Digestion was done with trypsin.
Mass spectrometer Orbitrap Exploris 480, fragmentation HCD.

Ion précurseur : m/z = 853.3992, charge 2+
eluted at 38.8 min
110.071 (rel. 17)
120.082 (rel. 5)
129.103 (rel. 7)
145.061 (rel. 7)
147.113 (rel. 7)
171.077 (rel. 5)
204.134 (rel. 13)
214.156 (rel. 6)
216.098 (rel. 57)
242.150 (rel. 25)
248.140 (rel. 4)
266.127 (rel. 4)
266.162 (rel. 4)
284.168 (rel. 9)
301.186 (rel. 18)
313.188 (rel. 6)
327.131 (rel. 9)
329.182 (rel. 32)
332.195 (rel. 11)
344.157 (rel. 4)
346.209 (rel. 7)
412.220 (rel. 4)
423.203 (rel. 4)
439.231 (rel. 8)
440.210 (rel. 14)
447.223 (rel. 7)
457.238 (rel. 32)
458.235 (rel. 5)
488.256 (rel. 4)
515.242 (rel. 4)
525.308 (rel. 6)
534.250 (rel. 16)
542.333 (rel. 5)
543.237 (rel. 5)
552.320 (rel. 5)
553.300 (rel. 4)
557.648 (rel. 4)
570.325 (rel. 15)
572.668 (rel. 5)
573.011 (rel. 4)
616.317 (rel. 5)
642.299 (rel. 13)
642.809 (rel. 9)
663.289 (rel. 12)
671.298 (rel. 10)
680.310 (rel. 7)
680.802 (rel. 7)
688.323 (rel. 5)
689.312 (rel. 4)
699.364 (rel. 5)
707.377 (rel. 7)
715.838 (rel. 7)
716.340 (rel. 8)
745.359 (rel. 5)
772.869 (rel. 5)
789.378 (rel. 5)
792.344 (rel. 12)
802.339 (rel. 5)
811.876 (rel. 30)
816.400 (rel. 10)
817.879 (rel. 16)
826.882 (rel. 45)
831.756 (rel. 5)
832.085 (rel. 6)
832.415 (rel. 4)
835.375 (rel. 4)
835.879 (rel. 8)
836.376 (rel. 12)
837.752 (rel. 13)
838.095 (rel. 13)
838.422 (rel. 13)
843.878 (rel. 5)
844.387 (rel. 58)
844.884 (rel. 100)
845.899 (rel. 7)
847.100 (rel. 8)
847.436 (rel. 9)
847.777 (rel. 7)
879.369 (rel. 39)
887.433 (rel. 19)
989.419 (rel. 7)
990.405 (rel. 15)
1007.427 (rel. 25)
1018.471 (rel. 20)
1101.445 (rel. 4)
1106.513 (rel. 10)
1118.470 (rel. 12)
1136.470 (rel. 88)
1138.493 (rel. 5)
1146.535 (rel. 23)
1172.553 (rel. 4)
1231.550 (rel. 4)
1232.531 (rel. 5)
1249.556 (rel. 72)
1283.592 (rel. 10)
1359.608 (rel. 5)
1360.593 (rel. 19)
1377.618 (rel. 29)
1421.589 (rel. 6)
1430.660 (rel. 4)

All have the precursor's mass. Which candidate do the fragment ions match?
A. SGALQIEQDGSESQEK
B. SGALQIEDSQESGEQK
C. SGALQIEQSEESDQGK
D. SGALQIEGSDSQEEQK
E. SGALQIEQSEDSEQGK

SGALQIEQSEESDQGK (C). The b and y ion matches total 14 for A, 12 for B, 20 for C, 12 for D and 17 for E.

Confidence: firm, 99%
Fragment annotation:
129.103,y1-H2O
145.061,b2
147.113,y1
204.134,y2
214.156,int(LQ-CO)
216.098,b3
242.150,int(LQ)
301.186,a4
313.188,int(ALQ)
329.182,b4
332.195,y3
439.231,b5-H2O
440.210,b5-NH3
447.223,y4
457.238,b5
534.250,y5
542.333,a6
552.320,b6-H2O
553.300,b6-NH3
570.325,b6
663.289,y6
680.310,y12-H2O++
680.802,y12-NH3++
689.312,y12++
699.364,b7
772.869,y14-NH3++
792.344,y7
844.387,parent-H2O++
844.884,parent-NH3++
879.369,y8
989.419,y9-H2O
990.405,y9-NH3
1007.427,y9
1118.470,y10-H2O
1136.470,y10
1172.553,b11
1231.550,y11-H2O
1232.531,y11-NH3
1249.556,y11
1359.608,y12-H2O
1360.593,y12-NH3
1377.618,y12